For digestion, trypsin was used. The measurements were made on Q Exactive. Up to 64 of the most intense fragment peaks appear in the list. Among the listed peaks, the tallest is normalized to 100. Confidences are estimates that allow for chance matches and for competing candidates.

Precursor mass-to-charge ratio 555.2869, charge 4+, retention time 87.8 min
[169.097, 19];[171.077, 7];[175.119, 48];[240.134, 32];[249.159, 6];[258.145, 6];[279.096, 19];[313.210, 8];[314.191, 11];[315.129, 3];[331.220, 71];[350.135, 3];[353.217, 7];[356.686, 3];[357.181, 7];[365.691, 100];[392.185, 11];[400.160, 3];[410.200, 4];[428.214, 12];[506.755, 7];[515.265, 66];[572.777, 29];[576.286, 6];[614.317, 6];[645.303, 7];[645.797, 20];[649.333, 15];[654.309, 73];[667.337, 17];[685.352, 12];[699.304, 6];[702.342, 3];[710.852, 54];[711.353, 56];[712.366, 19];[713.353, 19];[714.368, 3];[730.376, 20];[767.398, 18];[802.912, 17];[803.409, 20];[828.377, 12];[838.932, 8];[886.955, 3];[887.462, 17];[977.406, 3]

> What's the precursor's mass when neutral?
Subtract 1.00728 from the m/z and multiply the result by 4: 2217.118 Da.

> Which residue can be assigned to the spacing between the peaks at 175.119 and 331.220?
The residue mass of arginine (R) is 156.101, which matches the gap of 156.101.

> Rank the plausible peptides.
IGSTSPAALLYDALDHFDRR
Posterior probability: 99%

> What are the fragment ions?
169.097,int(PA)
175.119,y1
240.134,b3-H2O
258.145,b3
279.096,int(YD)
313.210,y2-H2O
314.191,y2-NH3
331.220,y2
350.135,int(YDA)
353.217,int(PAAL)
356.686,y5-H2O 2+
357.181,y5-NH3 2+
365.691,y5 2+
392.185,int(LYD)
400.160,int(DHF)
428.214,b5-H2O
506.755,y8-NH3 2+
515.265,y8 2+
572.777,y9 2+
576.286,y4-NH3
614.317,b7
645.303,y10-H2O 2+
645.797,y10-NH3 2+
654.309,y10 2+
667.337,b8-H2O
685.352,b8
710.852,y11 2+
711.353,y11 2+ isotope
712.366,y5-H2O
713.353,y5-NH3
730.376,y5
767.398,y12 2+
802.912,y13 2+
803.409,y13 2+ isotope
828.377,y6-NH3

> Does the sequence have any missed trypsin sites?
Number missed: 1, directly after R19.

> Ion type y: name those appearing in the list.
y1, y2, y5, y8, y9, y10, y11, y12 and y13.

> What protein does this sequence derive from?
Protein VACUOLELESS1 (VCL1, Q93VQ0), residues 356 to 375 (not unique: other genes encoding it, 2).